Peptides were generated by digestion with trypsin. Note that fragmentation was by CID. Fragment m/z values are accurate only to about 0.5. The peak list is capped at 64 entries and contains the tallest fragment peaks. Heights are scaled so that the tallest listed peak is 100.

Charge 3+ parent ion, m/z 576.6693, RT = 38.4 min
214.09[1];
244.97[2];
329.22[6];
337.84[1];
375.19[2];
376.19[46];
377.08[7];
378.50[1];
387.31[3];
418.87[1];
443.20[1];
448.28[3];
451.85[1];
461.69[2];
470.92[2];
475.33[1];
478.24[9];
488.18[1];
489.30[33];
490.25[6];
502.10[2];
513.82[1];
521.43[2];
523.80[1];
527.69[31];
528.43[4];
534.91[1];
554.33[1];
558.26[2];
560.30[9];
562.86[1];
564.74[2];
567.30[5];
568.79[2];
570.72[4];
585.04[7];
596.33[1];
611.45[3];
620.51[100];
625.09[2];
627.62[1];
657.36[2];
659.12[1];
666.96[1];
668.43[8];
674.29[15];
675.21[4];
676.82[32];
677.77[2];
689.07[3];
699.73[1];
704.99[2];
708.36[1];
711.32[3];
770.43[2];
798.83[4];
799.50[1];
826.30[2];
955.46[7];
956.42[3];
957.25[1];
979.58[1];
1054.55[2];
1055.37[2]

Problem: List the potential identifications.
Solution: [+229.1629]-VPGDIDEVNALK[+229.1629]
Est. probability: 0.99

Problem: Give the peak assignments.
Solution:
m/z 376.19: y1
m/z 489.30: y2
m/z 560.30: y3
m/z 674.29: y4
m/z 387.31: y5^2
m/z 329.22: b1
m/z 711.32: b5
m/z 826.30: b6
m/z 955.46: b7
m/z 478.24: b7^2
m/z 527.69: b8^2
m/z 620.51: b10^2
m/z 676.82: b11^2
m/z 657.36: y4-NH3
m/z 570.72: parent-H2O^3
m/z 377.08: y1 13C
m/z 490.25: y2 13C
m/z 675.21: y4 13C
m/z 956.42: b7 13C

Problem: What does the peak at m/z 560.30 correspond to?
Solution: m/z 560.30 is identified as y3, representing the last 3 residues (ALK), charge 1+.

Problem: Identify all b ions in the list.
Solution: b1, b5, b6, b7, b8, b10 and b11.

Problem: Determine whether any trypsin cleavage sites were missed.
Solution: None present.